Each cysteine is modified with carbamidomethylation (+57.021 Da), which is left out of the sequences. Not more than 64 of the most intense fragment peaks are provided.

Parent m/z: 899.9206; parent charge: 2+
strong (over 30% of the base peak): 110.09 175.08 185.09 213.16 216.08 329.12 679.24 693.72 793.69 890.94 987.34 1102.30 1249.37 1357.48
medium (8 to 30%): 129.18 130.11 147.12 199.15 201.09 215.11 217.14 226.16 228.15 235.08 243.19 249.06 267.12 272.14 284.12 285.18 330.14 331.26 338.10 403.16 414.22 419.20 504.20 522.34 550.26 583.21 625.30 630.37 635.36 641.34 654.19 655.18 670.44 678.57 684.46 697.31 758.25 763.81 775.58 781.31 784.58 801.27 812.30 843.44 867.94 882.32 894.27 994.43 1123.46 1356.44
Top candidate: LVAEHFDWCHTIDR, probability 0.99
Chemical formula: C80H115N23O23S
Calculated mass: 1797.8257 Da
Precursor error: +0.5 ppm
Neutral mass: 1797.827 Da
Stretches of unproven order: I12-D13
Annotation:
| m/z | ion |
|---|---|
| 110.09 | immonium H |
| 175.08 | y1 |
| 185.09 | a2 |
| 213.16 | b2 |
| 272.14 | y2-H2O |
| 284.12 | b3 |
| 403.16 | y3 |
| 504.20 | y4 |
| 522.34 | a5 |
| 550.26 | b5 |
| 625.30 | y9++ |
| 641.34 | y5 |
| 679.24 | b6-H2O |
| 693.72 | y10++ |
| 697.31 | b6 |
| 758.25 | y11++ |
| 793.69 | y12++ |
| 801.27 | y6 |
| 812.30 | b7 |
| 843.44 | y13++ |
| 890.94 | p-H2O++ |
| 987.34 | y7 |
| 1102.30 | y8 |
| 1249.37 | y9 |

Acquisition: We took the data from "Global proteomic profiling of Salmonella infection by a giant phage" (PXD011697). Sampled organism(s): Salmonella phage SPN3US. Protein cleavage by trypsin. Acquired on Orbitrap Fusion Lumos. Fragment tolerance: 0.5 m/z.